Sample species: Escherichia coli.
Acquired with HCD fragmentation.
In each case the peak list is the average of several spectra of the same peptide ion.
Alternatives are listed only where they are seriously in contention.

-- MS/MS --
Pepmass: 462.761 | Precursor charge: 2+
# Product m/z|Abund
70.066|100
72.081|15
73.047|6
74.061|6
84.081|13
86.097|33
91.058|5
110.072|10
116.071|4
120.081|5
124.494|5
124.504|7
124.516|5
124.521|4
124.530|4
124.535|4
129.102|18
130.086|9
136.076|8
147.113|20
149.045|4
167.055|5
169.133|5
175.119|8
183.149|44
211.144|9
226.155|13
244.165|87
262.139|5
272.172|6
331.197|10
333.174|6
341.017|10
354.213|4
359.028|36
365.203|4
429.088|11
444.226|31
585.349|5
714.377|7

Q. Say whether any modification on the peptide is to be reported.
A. No reportable modification.

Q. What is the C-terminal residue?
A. Lysine [K].

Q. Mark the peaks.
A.
147.113 y1 +K
262.139 y2 +D
333.174 y3 +A
714.377 y7
211.144 b2 +PL
129.102 y1-H2O
130.086 y1-NH3
183.149 a2
70.066 imm P
84.081 imm K-NH3
86.097 imm L/I

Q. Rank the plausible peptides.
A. PLGPNIADK
Estimated probability: 99%